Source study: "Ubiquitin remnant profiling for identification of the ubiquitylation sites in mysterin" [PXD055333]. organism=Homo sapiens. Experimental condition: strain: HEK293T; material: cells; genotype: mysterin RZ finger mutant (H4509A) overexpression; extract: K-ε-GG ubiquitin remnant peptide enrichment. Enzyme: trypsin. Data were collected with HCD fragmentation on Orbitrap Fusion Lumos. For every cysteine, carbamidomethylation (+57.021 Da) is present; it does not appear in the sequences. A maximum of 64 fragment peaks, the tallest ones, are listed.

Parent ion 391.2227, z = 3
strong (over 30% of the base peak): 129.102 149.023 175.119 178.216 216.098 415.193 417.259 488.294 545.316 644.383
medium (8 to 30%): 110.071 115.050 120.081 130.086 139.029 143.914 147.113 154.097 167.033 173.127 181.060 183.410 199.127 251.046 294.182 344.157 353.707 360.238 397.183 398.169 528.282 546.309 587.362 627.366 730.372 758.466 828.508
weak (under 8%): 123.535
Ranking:
#1 SQQALVQK[GG]R | near certain
Mods: a diglycine remnant of ubiquitin on K8
Monoisotopic mass: 1170.6469 Da
Explained intensity: 38%
Backbone bonds with an ion: 7 of 8
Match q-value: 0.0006
Protein's organism: Homo sapiens
Observed mass: 1170.646 Da
Explained peaks:
ion	m/z
y1	175.119
y2	417.259
y3	545.316
y4	644.383
y6	828.508
b2	216.098
b3	344.157
b4	415.193
b5	528.282
y4-NH3	627.366
b4-H2O	397.183
b4-NH3	398.169